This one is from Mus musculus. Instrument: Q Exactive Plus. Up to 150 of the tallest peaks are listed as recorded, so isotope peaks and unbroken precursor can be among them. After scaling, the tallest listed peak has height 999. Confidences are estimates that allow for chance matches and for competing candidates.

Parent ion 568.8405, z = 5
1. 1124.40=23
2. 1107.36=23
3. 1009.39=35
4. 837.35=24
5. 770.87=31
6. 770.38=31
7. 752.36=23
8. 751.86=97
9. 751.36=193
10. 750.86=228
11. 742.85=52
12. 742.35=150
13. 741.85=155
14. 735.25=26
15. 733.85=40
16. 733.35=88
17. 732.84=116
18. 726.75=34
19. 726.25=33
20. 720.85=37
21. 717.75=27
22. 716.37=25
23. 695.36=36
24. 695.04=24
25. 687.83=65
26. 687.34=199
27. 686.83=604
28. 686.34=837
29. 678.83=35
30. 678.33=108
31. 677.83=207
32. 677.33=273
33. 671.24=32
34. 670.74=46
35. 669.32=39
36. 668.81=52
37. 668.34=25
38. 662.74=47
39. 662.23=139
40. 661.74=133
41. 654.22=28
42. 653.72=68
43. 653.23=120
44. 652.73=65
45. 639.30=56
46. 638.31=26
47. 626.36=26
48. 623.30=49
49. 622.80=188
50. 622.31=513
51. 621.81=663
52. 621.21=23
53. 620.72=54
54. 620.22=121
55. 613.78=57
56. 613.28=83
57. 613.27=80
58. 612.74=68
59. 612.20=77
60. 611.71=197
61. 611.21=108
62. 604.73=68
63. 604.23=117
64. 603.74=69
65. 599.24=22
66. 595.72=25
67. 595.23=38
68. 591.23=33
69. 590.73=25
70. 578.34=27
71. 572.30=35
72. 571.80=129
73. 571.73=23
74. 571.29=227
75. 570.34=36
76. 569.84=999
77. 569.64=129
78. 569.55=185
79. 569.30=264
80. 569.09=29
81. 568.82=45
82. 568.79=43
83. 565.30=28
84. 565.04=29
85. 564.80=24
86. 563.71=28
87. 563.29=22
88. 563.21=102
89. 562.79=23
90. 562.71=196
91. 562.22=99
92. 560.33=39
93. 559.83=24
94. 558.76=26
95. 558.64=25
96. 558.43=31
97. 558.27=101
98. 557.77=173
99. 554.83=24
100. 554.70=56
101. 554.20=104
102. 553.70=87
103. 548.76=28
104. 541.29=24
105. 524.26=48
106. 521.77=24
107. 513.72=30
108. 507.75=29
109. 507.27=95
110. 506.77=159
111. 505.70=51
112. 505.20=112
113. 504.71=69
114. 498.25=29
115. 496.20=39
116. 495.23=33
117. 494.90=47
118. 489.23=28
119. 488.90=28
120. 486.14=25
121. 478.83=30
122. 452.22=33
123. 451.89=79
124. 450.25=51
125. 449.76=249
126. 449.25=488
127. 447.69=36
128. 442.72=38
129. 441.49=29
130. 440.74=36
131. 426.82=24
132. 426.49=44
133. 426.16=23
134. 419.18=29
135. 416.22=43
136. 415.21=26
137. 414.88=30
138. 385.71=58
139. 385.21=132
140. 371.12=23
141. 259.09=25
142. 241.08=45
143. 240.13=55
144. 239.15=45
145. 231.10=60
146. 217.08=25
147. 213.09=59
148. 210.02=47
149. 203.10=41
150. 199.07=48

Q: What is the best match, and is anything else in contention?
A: QKFHDS[+79.9663]EGDDTEETEDYRQFRK [98%]

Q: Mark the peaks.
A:
- 686.34: y10²⁺
- 621.81: y9²⁺
- 686.83: y10²⁺ isotope
- 622.31: y9²⁺ isotope
- 449.25: y6²⁺
- 677.33: y10-H2O²⁺
- 449.76: y6²⁺ isotope
- 750.86: y11²⁺
- 571.29: y8²⁺
- 677.83: y10-H2O²⁺ isotope
- 687.34: y10²⁺ 2nd isotope
- 611.71: b10-NH3²⁺
- 562.71: b9²⁺
- 751.36: y11²⁺ isotope
- 622.80: y9²⁺ 2nd isotope
- 506.77: y7²⁺
- 741.85: y11-H2O²⁺
- 742.35: y11-H2O²⁺ isotope
- 662.23: b11-NH3²⁺
- 661.74: b11-H2O²⁺
- 571.80: y8²⁺ isotope
- 620.22: b10²⁺
- 611.21: b10-H2O²⁺
- 678.33: y10-H2O²⁺ 2nd isotope
- 554.20: b9-NH3²⁺
- 563.21: b9²⁺ isotope
- 751.86: y11²⁺ 2nd isotope
- 507.27: y7²⁺ isotope
- 553.70: b9-H2O²⁺
- 612.20: b10-NH3²⁺ isotope
- 687.83: y10²⁺ 3rd isotope
- 231.10: int. TE
- 213.09: int. TE-H2O
- 554.70: b9-NH3²⁺ isotope
- 240.13: b2-NH3
- 620.72: b10²⁺ isotope
- 742.85: y11-H2O²⁺ 2nd isotope
- 450.25: y6²⁺ 2nd isotope
- 623.30: y9²⁺ 3rd isotope
- 199.07: int. DT-H2O
- 524.26: b4-NH3
- 662.74: b11-NH3²⁺ isotope
- 670.74: b11²⁺
- 239.15: b2-H2O
- 241.08: int. EE-H2O
- 203.10: int. TE-CO
- 560.33: y4-H2O
- 440.74: y6-NH3²⁺
- 572.30: y8²⁺ 2nd isotope
- 678.83: y10-H2O²⁺ 3rd isotope
- 1009.39: b8
- 726.75: b12-NH3²⁺
- 726.25: b12-H2O²⁺
- 671.24: b11²⁺ isotope
- 513.72: b9-H3PO4²⁺
- 414.88: y9³⁺
- 498.25: y7-NH3²⁺
- 563.71: b9²⁺ 2nd isotope
- 578.34: y4
- 415.21: y9³⁺ isotope
- 638.31: b5-H2O
- 735.25: b12²⁺
- 259.09: int. EE
- 217.08: int. DT
- 541.29: b4
- 752.36: y11²⁺ 3rd isotope
- 1124.40: b9
- 562.79: y8-NH3²⁺
- 1107.36: b9-NH3
- 563.29: y8-NH3²⁺ isotope

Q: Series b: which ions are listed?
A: b4, b8, b9, b10, b11 and b12.

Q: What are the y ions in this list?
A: y4, y6, y7, y8, y9, y10 and y11.